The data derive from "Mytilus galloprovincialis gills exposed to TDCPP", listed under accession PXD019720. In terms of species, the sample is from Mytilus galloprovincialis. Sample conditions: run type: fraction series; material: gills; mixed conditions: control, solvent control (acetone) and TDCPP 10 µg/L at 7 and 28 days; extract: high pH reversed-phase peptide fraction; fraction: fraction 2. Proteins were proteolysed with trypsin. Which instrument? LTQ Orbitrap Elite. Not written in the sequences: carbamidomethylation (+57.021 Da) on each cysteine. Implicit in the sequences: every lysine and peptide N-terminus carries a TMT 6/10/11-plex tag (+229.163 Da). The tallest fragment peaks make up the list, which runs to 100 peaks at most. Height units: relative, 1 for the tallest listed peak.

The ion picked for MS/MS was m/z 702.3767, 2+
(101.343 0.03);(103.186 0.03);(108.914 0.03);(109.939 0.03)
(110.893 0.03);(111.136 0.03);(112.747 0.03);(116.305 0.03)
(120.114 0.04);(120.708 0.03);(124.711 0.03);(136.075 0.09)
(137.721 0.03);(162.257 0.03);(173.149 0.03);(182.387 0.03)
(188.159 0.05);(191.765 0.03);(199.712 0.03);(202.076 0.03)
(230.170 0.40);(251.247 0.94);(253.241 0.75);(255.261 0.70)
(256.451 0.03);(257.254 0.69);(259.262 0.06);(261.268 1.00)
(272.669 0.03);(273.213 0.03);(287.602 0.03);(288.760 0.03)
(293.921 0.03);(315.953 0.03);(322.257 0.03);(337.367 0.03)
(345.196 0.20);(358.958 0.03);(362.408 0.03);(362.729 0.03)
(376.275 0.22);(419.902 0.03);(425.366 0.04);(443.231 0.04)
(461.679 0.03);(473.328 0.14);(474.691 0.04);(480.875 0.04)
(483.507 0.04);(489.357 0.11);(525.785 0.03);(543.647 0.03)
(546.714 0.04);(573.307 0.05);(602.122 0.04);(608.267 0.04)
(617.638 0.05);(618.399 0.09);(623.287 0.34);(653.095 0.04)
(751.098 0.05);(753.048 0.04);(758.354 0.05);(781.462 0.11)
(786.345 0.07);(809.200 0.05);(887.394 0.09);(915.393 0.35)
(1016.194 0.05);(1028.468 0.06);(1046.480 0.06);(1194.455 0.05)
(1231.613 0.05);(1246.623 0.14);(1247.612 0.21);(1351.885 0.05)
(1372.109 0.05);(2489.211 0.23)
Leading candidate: DYDYEIK [95%]
Chemical formula: C59[13C]8H100N10[15N]2O20 | Calculated monoisotopic mass: 1402.7386 Da | Error: +0.2 ppm | From protein: UDP-glucose:glycoprotein glucosyltransferase (MGAL_10B055210, A0A8B6CDP2) | Residues: 1484-1490 | Order not shown by the fragments: Y2-D3
Peaks accounted for: [(136.075, "immonium Y"), (230.170, "tag ion"), (345.196, "b1"), (376.275, "y1"), (489.357, "y2"), (618.399, "y3"), (623.287, "b3"), (758.354, "a4"), (781.462, "y4"), (786.345, "b4"), (887.394, "a5"), (915.393, "b5"), (1028.468, "b6")]